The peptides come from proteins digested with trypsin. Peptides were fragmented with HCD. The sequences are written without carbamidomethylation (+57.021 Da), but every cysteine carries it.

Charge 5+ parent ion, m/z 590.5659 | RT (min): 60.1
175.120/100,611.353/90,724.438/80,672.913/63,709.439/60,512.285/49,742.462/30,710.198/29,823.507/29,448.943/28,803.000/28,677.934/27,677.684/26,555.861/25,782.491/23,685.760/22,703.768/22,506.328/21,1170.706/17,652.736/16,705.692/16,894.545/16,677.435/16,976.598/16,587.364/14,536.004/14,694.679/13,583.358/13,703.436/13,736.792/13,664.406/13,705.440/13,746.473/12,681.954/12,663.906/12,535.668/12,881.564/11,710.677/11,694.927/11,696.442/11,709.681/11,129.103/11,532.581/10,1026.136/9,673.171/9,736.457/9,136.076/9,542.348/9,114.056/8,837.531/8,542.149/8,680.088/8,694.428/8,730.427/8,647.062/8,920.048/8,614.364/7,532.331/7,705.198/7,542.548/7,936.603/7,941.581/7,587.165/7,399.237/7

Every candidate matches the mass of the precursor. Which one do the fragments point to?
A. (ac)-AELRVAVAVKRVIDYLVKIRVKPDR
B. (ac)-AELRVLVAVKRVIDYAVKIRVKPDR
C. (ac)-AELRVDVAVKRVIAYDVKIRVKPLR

Candidate B. Count the b and y ions that match: 8 for A, 20 for B and 4 for C.

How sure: very high
Peaks accounted for: 114.06 [b1] | 136.08 [imm. Y] | 175.12 [y1] | 399.24 [int. ELR] | 448.94 [y11³⁺] | 506.33 [y8²⁺] | 512.29 [b4] | 535.67 [b14³⁺] | 536.00 [b14³⁺+i] | 542.15 [y23⁵⁺] | 542.35 [y23⁵⁺+i] | 542.55 [y23⁵⁺+2i] | 555.86 [y9²⁺] | 583.36 [a5] | 587.17 [p-NH3⁵⁺] | 587.36 [p-NH3⁵⁺+i] | 611.35 [b5] | 614.36 [y5] | 652.74 [y16³⁺] | 663.91 [y11-H2O²⁺] | 664.41 [y11-H2O²⁺+i] | 672.91 [y11²⁺] | 685.76 [y17³⁺] | 696.44 [a6] | 709.44 [y18³⁺] | 724.44 [b6] | 730.43 [y12²⁺] | 742.46 [y19³⁺] | 803.00 [b14²⁺] | 823.51 [b7] | 894.55 [b8] | 920.05 [b16²⁺]